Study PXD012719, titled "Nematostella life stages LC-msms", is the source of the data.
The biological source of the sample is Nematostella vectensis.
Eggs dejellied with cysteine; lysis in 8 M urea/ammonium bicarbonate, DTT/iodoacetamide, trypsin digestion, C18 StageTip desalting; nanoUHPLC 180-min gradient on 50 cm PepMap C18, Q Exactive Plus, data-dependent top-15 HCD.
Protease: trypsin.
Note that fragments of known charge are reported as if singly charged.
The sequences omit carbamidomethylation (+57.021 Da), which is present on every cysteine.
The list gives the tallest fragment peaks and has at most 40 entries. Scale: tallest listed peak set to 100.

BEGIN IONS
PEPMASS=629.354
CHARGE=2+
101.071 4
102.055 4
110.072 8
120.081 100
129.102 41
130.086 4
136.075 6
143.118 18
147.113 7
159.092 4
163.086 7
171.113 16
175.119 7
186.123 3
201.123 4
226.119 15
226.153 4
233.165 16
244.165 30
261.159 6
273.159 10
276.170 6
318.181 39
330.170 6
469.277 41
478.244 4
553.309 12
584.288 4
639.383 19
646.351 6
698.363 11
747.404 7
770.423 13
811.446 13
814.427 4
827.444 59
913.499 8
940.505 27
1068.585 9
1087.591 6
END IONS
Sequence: GIFLGMGLPQPK (0.99)
Modifications: none | Formula: C59H96N14O14S | Calculated mass: 1256.6951 Da | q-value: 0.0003 | Protein match: Dihydropyrimidine dehydrogenase [NADP(+)] (NEMVEDRAFT_v1g190441, A7SJG5) | Residues: 278-289 | Organism: Nematostella vectensis | Measured neutral mass: 1256.693 Da | Order taken from the database: G1-I2, G7-L8, P9-Q10
What each peak is:
120.081 → immonium F
827.444 → y8+
129.102 → y1-H2O+
469.277 → y4+
318.181 → b3+
244.165 → y2+
639.383 → y6+
143.118 → a2+
233.165 → internal-IF-CO
171.113 → b2+
226.119 → internal-PQ
770.423 → y7+
147.113 → y1+
1087.591 → y10+
261.159 → internal-IF
101.071 → immonium Q
226.153 → y2-H2O+
130.086 → y1-NH3+